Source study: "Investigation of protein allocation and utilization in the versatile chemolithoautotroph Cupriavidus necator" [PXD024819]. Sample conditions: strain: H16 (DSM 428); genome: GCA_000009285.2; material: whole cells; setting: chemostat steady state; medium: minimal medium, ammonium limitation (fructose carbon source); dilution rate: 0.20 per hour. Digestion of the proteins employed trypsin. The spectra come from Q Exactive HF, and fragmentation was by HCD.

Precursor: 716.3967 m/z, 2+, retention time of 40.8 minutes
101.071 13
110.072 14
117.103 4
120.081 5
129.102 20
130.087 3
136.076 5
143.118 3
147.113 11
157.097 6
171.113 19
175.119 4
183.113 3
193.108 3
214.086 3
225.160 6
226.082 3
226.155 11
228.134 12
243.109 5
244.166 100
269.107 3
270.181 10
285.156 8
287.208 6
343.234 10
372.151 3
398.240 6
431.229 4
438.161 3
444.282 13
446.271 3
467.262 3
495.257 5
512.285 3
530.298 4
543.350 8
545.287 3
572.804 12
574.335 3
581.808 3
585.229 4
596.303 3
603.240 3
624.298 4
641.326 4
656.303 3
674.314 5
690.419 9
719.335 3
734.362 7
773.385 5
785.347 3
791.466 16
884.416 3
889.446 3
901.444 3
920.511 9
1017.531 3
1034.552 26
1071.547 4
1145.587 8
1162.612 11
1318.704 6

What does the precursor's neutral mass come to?
(m/z − 1.00728) × 2 = 1430.779 Da.

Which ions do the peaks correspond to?
| m/z | ion |
|---|---|
| 101.071 | Q immonium |
| 120.081 | F immonium |
| 129.102 | y1-H2O |
| 130.087 | y1-NH3 |
| 143.118 | a2 |
| 147.113 | y1 |
| 157.097 | int GV |
| 171.113 | b2 |
| 226.155 | y2-H2O |
| 228.134 | int VQ |
| 243.109 | int QN |
| 244.166 | y2 |
| 270.181 | b3 |
| 285.156 | int GVQ |
| 343.234 | y3 |
| 372.151 | int QNE |
| 398.240 | b4 |
| 444.282 | y4 |
| 495.257 | b5-NH3 |
| 512.285 | b5 |
| 543.350 | y5 |
| 572.804 | y10-H2O(2+) |
| 581.808 | y10(2+) |
| 624.298 | b6-NH3 |
| 641.326 | b6 |
| 690.419 | y6 |
| 791.466 | y7 |
| 889.446 | b8 |
| 920.511 | y8 |
| 1017.531 | y9-NH3 |
| 1034.552 | y9 |
| 1071.547 | b10-H2O |
| 1145.587 | y10-NH3 |
| 1162.612 | y10 |
| 1318.704 | y12 |

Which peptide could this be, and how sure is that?
IGVQNETFVTVPK
Conf.: very strong